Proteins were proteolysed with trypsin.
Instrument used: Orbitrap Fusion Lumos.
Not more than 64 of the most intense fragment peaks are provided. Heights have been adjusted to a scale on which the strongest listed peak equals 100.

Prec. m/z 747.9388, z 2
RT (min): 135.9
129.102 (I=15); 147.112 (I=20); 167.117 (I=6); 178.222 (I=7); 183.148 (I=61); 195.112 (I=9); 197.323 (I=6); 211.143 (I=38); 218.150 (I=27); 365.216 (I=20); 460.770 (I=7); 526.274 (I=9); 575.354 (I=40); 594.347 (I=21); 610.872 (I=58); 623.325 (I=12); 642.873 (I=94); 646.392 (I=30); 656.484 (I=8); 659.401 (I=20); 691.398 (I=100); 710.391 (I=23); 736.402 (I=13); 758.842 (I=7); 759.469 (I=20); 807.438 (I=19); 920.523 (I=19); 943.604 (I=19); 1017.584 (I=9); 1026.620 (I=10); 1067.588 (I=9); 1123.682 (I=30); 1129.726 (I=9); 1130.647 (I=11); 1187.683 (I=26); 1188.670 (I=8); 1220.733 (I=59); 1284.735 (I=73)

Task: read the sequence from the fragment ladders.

The precursor's neutral mass is 1493.863 Da, given m/z 747.9388 and charge 2+.

Take water plus a proton (19.018) as the start and read the y series from the C-terminus:
y1 147.112: +128.094 = K
y2 218.150: +71.038 = A
y3 365.216: +147.066 = F
y5 575.354: +210.138 = tentatively L/I + P, order unknown
y6 646.392: +71.038 = A
y7 759.469: +113.077 = L/I
y9 943.604: +184.135 = tentatively A + L/I, order unknown
y11 1187.683: +244.079 = tentatively D + E, or M(+15.99) + P, order unknown
y12 1284.735: +97.052 = P
What is left from the last y ion to MH+: 210.14 = tentatively L/I + P, order unknown

Starting from a proton (1.007), the b series reads from the N-terminus:
b2 211.143: +210.136 = tentatively L/I + P, order unknown
b(n) 623.325: +412.182 = a gap (residues unknown)
b(n) 736.402: +113.077 = L/I
b(n) 920.523: +184.121 = tentatively A + L/I, order unknown
b(n) 1017.584: +97.061 = P

Given the precursor mass, the b ion at 623.325 and the y ion at 943.604 break bonds that are 71.05 apart: A
Given the precursor mass, the b ion at 1017.584 and the y ion at 365.216 break bonds that are 113.08 apart: L/I

These steps get as far as [210.136]P[244.079]ALLAPLFAK, leaving the gaps open. L is written for L/I.

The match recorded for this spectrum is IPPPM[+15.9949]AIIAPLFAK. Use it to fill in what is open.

210.136 = IP (calculated 210.137)
244.079 = PM[+15.9949] (calculated 244.088)
Total: 1493.868 Da calculated, 1493.863 Da from the precursor.

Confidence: 0.99
Annotated peaks: 691.398 y(13)++; 642.873 y(12)++; 1284.735 y(12); 183.148 a(2); 1220.733 y(12)-CH4SO; 610.872 y(12)-CH4SO++; 575.354 y(5); 211.143 b(2); 1123.682 y(11)-CH4SO; 646.392 y(6); 218.150 y(2); 1187.683 y(11); 594.347 y(11)++; 365.216 y(3); 659.401 y(13)-CH4SO++; 759.469 y(7); 147.112 y(1); 920.523 b(9); 943.604 y(9); 129.102 y(1)-H2O; 736.402 b(7); 623.325 b(6); 1130.647 b(11); 1017.584 b(10); 195.112 internal PP; 167.117 internal PP-CO